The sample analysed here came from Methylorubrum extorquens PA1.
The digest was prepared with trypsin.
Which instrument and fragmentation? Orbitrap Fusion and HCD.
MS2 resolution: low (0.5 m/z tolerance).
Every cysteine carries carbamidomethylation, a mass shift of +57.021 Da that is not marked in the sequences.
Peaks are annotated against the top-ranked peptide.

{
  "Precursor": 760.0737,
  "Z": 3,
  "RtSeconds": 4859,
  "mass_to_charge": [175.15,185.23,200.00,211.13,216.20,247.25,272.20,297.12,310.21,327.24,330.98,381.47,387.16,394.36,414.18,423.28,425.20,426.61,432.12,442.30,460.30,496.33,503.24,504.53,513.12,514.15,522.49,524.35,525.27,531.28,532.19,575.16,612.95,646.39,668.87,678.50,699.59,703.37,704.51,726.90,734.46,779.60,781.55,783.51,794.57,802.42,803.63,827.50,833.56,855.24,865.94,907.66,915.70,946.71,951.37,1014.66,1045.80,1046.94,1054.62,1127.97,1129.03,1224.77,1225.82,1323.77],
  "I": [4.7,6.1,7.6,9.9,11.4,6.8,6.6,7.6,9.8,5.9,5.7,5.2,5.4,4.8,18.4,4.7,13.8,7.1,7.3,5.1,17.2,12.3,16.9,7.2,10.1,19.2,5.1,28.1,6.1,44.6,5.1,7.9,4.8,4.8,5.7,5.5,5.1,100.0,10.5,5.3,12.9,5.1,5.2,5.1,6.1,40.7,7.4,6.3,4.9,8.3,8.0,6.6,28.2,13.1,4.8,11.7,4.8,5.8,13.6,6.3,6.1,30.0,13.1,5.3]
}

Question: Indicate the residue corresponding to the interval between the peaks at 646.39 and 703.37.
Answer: They sit 56.98 apart, and that matches glycine (G) (residue mass 57.02).

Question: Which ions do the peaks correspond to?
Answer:
| m/z | ion |
|---|---|
| 703.37 | y7 |
| 531.28 | b5 |
| 802.42 | y8 |
| 1224.77 | y12 |
| 414.18 | b4-H2O |
| 460.30 | y4 |
| 503.24 | a5 |
| 1054.62 | b11 |
| 1225.82 | y12+i |
| 1014.66 | y10 |
| 704.51 | y7+i |
| 432.12 | b4 |
| 827.50 | b9 |
| 1323.77 | y13 |
| 781.55 | y16-H2O^2 |
| 532.19 | b5+i |
| 779.60 | b16-H2O^2 |
| 442.30 | y4-H2O |
| 646.39 | y6 |
| 612.95 | y12^2 |
| 175.15 | y1 |

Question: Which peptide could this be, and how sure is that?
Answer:
* SETNVPAGAQVPLVLVGADEGVR [0.99]

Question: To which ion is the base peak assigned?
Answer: m/z 703.37: y7, the last 7 residues (GADEGVR), charge 1+.

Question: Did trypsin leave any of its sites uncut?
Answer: None.